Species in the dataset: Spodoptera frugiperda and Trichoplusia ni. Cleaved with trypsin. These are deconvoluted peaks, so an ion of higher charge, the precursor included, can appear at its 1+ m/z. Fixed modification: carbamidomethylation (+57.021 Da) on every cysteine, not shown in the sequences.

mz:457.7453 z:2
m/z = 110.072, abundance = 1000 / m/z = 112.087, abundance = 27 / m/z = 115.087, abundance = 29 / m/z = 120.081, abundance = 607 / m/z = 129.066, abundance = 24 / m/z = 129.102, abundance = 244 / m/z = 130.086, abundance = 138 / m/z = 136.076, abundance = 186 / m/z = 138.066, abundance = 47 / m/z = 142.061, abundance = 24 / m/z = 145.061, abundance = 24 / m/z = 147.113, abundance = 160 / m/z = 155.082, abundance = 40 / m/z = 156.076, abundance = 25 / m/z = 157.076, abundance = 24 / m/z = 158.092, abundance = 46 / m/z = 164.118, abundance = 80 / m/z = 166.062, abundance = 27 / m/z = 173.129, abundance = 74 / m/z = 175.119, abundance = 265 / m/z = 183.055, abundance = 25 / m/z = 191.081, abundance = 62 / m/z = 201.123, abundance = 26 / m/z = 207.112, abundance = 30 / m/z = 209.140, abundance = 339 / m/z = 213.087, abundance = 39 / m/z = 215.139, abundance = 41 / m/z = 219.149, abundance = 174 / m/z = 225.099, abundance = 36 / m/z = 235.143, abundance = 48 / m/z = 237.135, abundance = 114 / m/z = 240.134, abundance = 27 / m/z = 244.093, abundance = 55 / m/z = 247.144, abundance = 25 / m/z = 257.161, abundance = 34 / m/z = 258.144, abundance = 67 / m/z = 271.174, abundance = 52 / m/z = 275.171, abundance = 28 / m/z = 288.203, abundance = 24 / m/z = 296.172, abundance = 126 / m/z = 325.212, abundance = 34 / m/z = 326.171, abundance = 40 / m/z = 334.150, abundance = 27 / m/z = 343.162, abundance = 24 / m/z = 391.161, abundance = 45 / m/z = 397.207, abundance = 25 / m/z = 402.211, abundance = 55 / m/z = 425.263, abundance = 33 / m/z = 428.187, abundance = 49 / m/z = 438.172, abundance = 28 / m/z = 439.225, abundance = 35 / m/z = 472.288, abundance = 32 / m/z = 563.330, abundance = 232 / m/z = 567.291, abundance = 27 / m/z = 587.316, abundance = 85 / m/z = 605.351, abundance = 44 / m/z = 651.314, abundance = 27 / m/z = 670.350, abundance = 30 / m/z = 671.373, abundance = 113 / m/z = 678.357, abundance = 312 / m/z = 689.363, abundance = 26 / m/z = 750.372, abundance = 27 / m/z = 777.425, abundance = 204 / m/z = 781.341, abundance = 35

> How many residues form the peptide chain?
It contains 7 residues.

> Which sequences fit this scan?
HVDQFIR (near certain)

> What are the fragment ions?
110.072 [imm H]; 112.087 [imm R-NH3]; 120.081 [imm F]; 158.092 [y(1)-NH3]; 175.119 [y(1)]; 209.140 [a(2)]; 237.135 [b(2)]; 244.093 [int(DQ)]; 271.174 [y(2)-NH3]; 288.203 [y(2)]; 334.150 [b(3)-H2O]; 343.162 [int(VDQ)]; 391.161 [int(DQF)]; 563.330 [y(4)]; 678.357 [y(5)]; 777.425 [y(6)]

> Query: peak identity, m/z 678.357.
At m/z 678.357 the ion is y(5), which denotes the last 5 residues (DQFIR), charge 1+.

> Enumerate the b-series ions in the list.
b2.

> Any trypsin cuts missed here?
Zero missed sites.

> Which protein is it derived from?
U3 small nucleolar RNA-associated protein 6 homolog (LOC118272515, A0A9R0D950, Spodoptera frugiperda), residues 552 to 558 (other genes whose proteins hold it: 1).